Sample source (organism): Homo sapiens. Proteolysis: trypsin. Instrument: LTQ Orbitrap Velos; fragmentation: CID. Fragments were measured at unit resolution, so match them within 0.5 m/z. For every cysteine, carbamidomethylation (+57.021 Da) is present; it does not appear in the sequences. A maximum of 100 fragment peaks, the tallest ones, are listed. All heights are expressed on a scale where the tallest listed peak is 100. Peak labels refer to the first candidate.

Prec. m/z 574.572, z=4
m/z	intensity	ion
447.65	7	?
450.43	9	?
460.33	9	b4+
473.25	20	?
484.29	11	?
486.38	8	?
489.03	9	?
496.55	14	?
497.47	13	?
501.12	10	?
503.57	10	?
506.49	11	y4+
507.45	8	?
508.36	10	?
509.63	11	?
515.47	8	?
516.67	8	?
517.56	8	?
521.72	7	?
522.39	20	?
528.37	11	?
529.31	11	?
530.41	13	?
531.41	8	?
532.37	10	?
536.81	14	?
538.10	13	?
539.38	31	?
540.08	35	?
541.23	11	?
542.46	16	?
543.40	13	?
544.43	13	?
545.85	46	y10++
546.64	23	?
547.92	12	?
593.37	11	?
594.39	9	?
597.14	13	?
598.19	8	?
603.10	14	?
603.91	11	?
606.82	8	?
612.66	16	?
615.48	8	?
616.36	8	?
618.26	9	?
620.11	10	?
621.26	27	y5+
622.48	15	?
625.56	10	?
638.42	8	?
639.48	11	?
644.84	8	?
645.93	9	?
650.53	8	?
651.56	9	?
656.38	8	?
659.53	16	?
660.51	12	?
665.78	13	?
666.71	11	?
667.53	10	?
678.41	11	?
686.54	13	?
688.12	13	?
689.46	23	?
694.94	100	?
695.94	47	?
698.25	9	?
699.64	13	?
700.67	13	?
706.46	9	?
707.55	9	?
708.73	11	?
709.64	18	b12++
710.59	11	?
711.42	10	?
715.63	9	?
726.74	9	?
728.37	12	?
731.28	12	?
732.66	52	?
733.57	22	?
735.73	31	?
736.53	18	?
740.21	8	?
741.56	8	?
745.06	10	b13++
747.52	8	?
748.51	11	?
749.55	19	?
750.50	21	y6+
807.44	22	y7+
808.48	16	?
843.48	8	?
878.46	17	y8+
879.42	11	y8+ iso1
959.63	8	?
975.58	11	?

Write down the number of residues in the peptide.
20 residues.

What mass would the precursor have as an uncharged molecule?
It is 2294.259 Da, since (m/z − 1.00728) × 4 gives that value.

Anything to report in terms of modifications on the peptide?
Yes, a SILAC label on K3, a SILAC label on K9 and a SILAC label on K20.

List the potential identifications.
  VLK(+4.03)DSLHEK(+4.03)FPDAGEDELLK(+4.03), 0.99